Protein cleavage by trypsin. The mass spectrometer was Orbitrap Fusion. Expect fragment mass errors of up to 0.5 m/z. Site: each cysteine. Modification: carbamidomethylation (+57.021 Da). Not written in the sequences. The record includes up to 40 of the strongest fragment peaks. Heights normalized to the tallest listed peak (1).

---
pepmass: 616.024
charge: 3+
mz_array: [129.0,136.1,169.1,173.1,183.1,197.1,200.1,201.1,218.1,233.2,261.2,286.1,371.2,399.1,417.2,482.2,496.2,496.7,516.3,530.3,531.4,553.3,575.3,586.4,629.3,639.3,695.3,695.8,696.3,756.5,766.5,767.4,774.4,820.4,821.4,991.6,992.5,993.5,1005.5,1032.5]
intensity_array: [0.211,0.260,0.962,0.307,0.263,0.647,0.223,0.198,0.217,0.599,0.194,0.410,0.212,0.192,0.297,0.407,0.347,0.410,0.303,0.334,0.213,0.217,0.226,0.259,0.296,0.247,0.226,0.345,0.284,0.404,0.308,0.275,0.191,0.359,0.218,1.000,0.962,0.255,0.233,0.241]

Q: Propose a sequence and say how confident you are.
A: FLPVLGDIPQHVLAQAK
How sure: near certain

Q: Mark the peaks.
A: y1-H2O (129.0) | y2-H2O (200.1) | y2 (218.1) | a2 (233.2) | b2 (261.2) | y4-H2O (399.1) | y4 (417.2) | y9^2 (496.7) | y5 (530.3) | y6 (629.3) | y12^2 (639.3) | y13^2 (695.8) | y7 (766.5) | y9 (991.6)

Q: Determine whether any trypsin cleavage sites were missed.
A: No missed cleavages.

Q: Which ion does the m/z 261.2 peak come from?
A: What appears at m/z 261.2 is b2, namely the first 2 residues (FL), charge 1+.

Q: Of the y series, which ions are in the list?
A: y2, y4, y5, y6, y7, y9, y12 and y13.

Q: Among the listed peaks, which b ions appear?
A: b2.